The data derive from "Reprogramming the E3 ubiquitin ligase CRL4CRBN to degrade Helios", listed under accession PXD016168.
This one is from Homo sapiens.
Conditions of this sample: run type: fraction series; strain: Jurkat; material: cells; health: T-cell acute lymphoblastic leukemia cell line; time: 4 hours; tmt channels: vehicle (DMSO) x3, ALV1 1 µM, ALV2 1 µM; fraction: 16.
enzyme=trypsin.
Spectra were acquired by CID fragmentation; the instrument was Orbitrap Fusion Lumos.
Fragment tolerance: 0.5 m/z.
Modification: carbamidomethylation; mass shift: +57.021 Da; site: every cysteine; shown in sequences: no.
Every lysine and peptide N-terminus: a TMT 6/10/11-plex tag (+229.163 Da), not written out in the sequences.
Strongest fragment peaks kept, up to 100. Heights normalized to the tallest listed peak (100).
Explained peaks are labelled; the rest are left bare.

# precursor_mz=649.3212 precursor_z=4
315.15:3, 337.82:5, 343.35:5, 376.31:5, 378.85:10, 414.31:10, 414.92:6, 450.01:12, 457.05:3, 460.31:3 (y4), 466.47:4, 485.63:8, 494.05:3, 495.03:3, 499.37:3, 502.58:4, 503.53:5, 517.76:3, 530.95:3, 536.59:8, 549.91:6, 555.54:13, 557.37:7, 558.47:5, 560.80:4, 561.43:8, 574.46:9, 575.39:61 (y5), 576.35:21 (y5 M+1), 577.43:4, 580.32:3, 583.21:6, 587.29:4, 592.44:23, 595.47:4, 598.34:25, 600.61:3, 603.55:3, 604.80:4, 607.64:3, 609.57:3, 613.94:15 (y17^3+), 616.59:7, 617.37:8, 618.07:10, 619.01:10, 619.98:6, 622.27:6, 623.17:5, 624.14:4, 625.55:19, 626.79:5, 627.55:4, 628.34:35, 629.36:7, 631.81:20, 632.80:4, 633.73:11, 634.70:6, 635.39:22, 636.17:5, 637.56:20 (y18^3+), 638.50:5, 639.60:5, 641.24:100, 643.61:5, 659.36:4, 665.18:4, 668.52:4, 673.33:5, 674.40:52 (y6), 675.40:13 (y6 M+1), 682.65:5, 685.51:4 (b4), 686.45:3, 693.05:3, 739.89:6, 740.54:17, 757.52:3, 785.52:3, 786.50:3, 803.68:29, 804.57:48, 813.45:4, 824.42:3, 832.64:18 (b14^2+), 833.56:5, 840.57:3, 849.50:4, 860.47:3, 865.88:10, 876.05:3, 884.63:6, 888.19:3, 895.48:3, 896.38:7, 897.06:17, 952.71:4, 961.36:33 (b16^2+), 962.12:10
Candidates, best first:
#1 DVLQAAAAEHQDQGQEVN[Deamidated]GEVR, moderate